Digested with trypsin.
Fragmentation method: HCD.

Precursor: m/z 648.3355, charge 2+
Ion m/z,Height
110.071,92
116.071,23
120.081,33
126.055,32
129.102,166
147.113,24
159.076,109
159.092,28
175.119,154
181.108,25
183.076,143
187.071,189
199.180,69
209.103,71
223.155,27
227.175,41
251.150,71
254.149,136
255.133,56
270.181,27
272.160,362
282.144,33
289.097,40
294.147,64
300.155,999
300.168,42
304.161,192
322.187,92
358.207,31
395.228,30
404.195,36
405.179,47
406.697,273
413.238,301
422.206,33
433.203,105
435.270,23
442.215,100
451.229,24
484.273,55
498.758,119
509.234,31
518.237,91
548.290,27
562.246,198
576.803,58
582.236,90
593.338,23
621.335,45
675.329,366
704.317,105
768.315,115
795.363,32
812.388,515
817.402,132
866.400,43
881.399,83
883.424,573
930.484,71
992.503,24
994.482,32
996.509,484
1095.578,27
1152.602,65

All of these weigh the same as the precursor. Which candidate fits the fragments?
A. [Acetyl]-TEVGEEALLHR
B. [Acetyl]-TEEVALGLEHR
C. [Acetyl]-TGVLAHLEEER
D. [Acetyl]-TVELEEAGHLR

C, peptide [Acetyl]-TGVLAHLEEER. The number of matched b and y ions is 3 for A, 3 for B, 20 for C and 3 for D.

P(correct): 0.99
Peak annotations: b3 = 300.155; y7 = 883.424; y6 = 812.388; y8 = 996.509; y5 = 675.329; a3 = 272.160; b4 = 413.238; y6(2+) = 406.697; y4 = 562.246; y2 = 304.161; y1 = 175.119; b2-H2O = 183.076; y8(2+) = 498.758; y3 = 433.203; y7(2+) = 442.215; internal LAH = 322.187; Imm-H = 110.071; internal AH = 209.103; internal HL = 251.150; y10 = 1152.602; y10(2+) = 576.803; b5 = 484.273; b6 = 621.335; y7-NH3 = 866.400; b3-H2O = 282.144; y6-NH3 = 795.363; internal HLEE = 509.234; b4-H2O = 395.228; internal GVL = 270.181; y9 = 1095.578; internal HL-CO = 223.155; y9(2+) = 548.290; internal AH-CO = 181.108; b9 = 992.503; internal AHLE = 451.229; internal LAHL = 435.270; a6 = 593.338; a1 = 116.071